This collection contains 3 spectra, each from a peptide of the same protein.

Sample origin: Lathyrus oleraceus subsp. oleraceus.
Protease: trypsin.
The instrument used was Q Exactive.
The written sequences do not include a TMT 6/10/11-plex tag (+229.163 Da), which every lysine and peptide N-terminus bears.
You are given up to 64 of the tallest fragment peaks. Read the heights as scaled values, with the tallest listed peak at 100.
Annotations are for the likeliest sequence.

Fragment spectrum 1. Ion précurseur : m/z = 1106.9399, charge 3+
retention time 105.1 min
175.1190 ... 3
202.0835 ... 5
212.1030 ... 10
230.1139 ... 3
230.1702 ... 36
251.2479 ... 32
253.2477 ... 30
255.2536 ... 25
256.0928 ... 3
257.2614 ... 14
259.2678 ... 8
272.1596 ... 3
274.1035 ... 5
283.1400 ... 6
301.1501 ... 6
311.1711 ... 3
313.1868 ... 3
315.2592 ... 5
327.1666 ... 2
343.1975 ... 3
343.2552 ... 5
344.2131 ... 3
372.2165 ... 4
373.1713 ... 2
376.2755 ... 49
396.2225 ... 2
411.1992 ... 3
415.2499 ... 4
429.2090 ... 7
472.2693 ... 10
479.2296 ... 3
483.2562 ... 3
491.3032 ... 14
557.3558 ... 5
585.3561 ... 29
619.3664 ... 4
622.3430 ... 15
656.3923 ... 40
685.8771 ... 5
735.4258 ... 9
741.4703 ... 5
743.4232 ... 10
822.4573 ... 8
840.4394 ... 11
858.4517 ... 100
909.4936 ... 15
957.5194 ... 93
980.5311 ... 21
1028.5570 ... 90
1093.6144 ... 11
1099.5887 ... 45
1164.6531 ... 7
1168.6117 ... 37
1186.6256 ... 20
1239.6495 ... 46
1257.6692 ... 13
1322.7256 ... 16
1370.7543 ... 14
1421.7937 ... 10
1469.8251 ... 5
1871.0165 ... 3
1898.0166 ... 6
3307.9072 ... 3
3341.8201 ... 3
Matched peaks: 202.08 is internal SN; 212.10 is internal AAS-H2O; 230.11 is internal AAS; 230.17 is whole tag; 256.09 is internal ASD-H2O; 272.16 is internal IAS; 274.10 is internal ASD; 283.14 is internal SNV-H2O; 301.15 is internal SNV; 313.19 is internal NVV; 343.20 is internal ASAL; 344.21 is b1; 373.17 is internal ASDV; 376.28 is y1; 415.25 is b2; 472.27 is b3; 491.30 is y2; 585.36 is b4; 622.34 is y3; 656.39 is b5; 735.43 is y4; 743.42 is b6; 822.46 is y5; 840.44 is b7-H2O; 858.45 is b7; 909.49 is y6; 957.52 is b8; 980.53 is y7; 1028.56 is b9; 1093.61 is y8; 1099.59 is b10; 1164.65 is y9; 1168.61 is b11-H2O; 1186.63 is b11; 1239.65 is b12-H2O; 1257.67 is b12; 1322.73 is y11; 1370.75 is b13; 1421.79 is y12; 1469.83 is b14; 1898.02 is b19
Hits: {"NAGIASDVAASALVGASNVVGTAIASSLMDK": "high"}

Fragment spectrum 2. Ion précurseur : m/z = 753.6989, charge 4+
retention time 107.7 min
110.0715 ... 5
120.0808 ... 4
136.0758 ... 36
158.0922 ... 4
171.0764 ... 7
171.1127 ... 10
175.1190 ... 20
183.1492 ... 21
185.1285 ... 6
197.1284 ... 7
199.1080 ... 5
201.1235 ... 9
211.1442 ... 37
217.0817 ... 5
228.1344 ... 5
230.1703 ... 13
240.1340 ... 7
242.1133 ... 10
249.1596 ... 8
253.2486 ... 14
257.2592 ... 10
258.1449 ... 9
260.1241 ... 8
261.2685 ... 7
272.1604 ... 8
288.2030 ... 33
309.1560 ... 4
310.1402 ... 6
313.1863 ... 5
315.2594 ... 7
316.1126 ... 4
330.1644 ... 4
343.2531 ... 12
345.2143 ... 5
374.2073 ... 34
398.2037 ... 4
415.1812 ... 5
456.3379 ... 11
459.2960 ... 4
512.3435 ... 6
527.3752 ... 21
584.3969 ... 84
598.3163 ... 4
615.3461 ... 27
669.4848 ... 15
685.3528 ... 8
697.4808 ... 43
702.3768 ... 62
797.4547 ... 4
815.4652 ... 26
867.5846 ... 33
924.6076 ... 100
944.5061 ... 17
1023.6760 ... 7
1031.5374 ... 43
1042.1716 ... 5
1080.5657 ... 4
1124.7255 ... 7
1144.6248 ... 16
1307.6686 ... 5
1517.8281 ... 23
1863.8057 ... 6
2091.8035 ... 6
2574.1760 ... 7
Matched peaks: 136.08 is imm. Y; 158.09 is y1-NH3; 171.11 is internal GI; 175.12 is y1; 183.15 is internal PL-CO; 185.13 is internal LA; 197.13 is internal VP; 199.11 is internal PT; 201.12 is internal VT; 211.14 is internal PL; 217.08 is internal SE; 228.13 is internal GIG; 230.17 is whole tag; 240.13 is internal GVT-H2O; 242.11 is internal TSA-H2O; 258.14 is internal GVT; 260.12 is internal TSA; 272.16 is internal SAI; 288.20 is y2; 315.26 is a1; 330.16 is internal ISE; 343.25 is b1; 374.21 is internal PLY; 415.18 is internal SPTE; 456.34 is b2; 527.38 is b3; 584.40 is b4; 598.32 is y5-NH3; 615.35 is y5; 669.48 is a5; 685.35 is y6-NH3; 697.48 is b5; 702.38 is y6; 797.45 is y7-H2O; 815.47 is y7; 867.58 is b7; 924.61 is b8; 944.51 is y8; 1023.68 is b9; 1031.54 is y9; 1124.73 is b10; 1144.62 is y10; 1517.83 is y13
Hits: {"LLAGIGIGVTSAIVPLYISEISPTEIR": "high"}

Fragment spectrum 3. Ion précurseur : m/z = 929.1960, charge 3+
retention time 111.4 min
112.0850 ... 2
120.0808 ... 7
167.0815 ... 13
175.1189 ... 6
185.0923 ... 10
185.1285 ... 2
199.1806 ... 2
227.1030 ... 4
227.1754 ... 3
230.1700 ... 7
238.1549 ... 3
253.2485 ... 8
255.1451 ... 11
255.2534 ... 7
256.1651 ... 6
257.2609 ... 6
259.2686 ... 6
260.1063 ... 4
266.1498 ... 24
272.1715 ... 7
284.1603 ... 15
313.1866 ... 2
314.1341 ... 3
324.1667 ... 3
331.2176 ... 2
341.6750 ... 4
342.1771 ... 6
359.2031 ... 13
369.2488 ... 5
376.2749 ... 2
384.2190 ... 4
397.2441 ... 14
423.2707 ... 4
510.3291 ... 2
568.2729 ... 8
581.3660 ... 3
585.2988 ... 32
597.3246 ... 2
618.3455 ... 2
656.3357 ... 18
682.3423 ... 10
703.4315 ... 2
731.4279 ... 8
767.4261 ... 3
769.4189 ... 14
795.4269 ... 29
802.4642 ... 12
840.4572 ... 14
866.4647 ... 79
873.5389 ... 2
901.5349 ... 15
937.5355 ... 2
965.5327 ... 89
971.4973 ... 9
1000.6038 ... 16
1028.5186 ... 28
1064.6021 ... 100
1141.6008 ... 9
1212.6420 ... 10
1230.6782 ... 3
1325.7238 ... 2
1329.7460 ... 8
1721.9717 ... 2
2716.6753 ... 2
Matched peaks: 120.08 is imm. F; 167.08 is internal PS-H2O; 175.12 is y1; 185.09 is internal PS; 185.13 is internal IA; 199.18 is internal LL-CO; 227.10 is internal PE; 227.18 is internal LL; 230.17 is whole tag; 255.15 is y2-NH3; 256.17 is internal AIA; 260.11 is internal GMA; 266.15 is internal VPS-H2O; 272.17 is y2; 284.16 is internal VPS; 314.13 is internal PES; 331.22 is b1; 342.18 is y3-NH3; 359.20 is y3; 397.24 is internal PSVL; 510.33 is internal PSVLL; 568.27 is y5-NH3; 581.37 is internal PSVLLA; 585.30 is y5; 597.32 is a3; 618.35 is b4-CH4SO; 656.34 is y6; 682.34 is b4; 731.43 is b5-CH4SO; 769.42 is y7; 795.43 is b5; 802.46 is b6-CH4SO; 840.46 is y8; 866.46 is b6; 901.53 is b7-CH4SO; 937.54 is a7; 965.53 is b7; 971.50 is y9; 1000.60 is b8-CH4SO; 1028.52 is y10; 1064.60 is b8; 1141.60 is y11; 1212.64 is y12; 1230.68 is b10-H2O; 1325.72 is y13; 1329.75 is b11-H2O; 1721.97 is y17
Hits: {"TM[Oxidation]FGIAVVPSVLLALGMAIAPESPR": "high"}

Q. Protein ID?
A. Major facilitator superfamily (MFS) profile domain-containing protein (KIW84_012097, A0A9D5BGL9, Pisum sativum).

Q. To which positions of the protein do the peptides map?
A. LLAGIGIGVTSAIVPLYISEISPTEIR (209-235), TMFGIAVVPSVLLALGMAIAPESPR (269-293), NAGIASDVAASALVGASNVVGTAIASSLMDK (378-408).

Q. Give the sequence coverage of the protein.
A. In residues: 83 of 550, or 15%.